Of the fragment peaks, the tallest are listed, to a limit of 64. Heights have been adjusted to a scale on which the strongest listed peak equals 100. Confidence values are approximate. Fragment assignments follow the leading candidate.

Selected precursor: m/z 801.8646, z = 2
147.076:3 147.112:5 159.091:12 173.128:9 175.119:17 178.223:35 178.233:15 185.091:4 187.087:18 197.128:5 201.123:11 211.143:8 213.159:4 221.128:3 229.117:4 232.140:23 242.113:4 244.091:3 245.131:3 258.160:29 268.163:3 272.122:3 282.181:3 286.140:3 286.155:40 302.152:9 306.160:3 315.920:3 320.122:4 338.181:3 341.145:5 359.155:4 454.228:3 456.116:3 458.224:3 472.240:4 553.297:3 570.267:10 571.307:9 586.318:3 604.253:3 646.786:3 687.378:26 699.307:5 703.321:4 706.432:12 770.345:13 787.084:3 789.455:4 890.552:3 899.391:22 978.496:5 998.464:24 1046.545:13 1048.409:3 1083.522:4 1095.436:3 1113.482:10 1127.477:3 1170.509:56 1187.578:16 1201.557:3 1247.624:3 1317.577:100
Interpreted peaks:
- imm W, 159.091
- y1, 175.119
- VE-CO internal, 201.123
- VE internal, 229.117
- a2, 258.160
- GDV internal, 272.122
- b2, 286.155
- FGD internal, 320.122
- y2, 338.181
- b4-H2O, 472.240
- y4, 570.267
- y5, 699.307
- y6, 770.345
- y7, 899.391
- y8, 998.464
- y9, 1113.482
- y10, 1170.509
- y11, 1317.577
Candidate: VWFGDVEAETMYR
Estimated probability: 99%
Modified residues: none
Monoisotopic mass: 1601.7184 Da
Precursor mass error: -2.4 ppm
Bonds covered: 10 of 12

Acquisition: Sample from Mus musculus. Sample conditions: strain: TSGFP trophoblast stem cell line; material: trophoblast stem cells; genotype: Tbl1x-3xFlag overexpression; treatment: PD0325901; dose: 3 µM; extract: anti-FLAG co-immunoprecipitation of nuclear extract, on-bead digest; method: Orbitrap Fusion Lumos. The digestion used trypsin. The method of fragmentation was HCD.